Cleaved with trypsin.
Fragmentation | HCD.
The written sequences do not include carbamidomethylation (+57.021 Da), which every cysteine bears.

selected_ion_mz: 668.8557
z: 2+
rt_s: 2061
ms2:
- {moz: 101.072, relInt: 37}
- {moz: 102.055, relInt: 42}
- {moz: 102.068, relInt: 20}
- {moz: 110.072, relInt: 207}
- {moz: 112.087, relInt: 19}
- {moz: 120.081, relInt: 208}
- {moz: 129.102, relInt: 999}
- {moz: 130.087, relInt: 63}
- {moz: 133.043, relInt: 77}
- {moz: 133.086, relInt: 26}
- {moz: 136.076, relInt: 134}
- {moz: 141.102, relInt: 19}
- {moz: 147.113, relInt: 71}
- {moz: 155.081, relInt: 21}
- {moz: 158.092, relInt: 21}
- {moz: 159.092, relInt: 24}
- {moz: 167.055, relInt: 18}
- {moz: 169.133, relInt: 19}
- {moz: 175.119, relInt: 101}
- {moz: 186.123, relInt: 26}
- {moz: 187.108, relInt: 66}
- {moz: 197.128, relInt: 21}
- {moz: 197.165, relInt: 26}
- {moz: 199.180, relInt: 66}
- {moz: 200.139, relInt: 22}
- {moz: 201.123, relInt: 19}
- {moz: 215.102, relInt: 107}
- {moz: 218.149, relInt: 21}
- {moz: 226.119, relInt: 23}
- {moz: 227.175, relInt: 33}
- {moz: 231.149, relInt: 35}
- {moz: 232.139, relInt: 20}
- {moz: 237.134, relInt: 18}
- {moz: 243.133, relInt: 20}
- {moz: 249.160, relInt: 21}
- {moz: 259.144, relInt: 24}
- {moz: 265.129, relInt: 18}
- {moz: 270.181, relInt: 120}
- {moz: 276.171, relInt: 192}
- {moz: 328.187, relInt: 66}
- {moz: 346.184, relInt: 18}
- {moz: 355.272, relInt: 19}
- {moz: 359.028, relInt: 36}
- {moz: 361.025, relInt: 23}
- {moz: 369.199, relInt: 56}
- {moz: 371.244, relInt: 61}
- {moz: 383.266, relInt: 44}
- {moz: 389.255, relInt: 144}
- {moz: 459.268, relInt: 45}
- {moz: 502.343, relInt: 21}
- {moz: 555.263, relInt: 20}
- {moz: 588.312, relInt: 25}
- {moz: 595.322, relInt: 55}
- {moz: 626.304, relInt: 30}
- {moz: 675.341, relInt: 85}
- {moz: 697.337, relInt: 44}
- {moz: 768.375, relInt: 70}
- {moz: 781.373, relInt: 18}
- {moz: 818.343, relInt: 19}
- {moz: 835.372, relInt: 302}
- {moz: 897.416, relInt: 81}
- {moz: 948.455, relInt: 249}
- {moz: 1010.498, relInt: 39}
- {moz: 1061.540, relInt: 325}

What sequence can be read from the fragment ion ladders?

Precursor neutral mass is 1335.697 Da (m/z 668.8557, charge state 2+).

y ions in order from the C-terminus, measured from water plus a proton (19.018):
y1 175.119: +156.101 = R
y2 232.139: +57.020 = G
y3 346.184: +114.045 = N
y4 459.268: +113.084 = L/I
y5 588.312: +129.044 = E
y6 675.341: +87.029 = S
y7 835.372: +160.031 = C(+57.02)
y8 948.455: +113.083 = L/I
y9 1061.540: +113.085 = L/I
Final y -> MH+: 275.16 = possibly F + K (order not shown)

b ions, from the N-terminus, starting at a proton (1.007):
b2 276.171: +275.164 = possibly F + K (order not shown)
b3 389.255: +113.084 = L/I
b4 502.343: +113.088 = L/I

So far the sequence reads {275.164}LLCSELNGR, with masses in place of the unread parts. Leu and Ile weigh the same, so both are written L.

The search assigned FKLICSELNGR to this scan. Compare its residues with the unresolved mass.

Gap 275.164 -> FK (275.163)
The peptide's calculated mass is 1335.697 Da.

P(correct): 0.99
Ion assignments: {"imm. E": 102.055, "imm. R-NH3": 112.087, "imm. F": 120.081, "imm. C(cam)": 133.043, "y1-NH3": 158.092, "y1": 175.119, "y2": 232.139, "b2-NH3": 259.144, "b2": 276.171, "y3": 346.184, "internal KLI": 355.272, "b3-H2O": 371.244, "b3": 389.255, "y4": 459.268, "b4": 502.343, "y5": 588.312, "y10++": 595.322, "y6": 675.341, "y7-NH3": 818.343, "y7": 835.372, "y8": 948.455, "y9": 1061.540}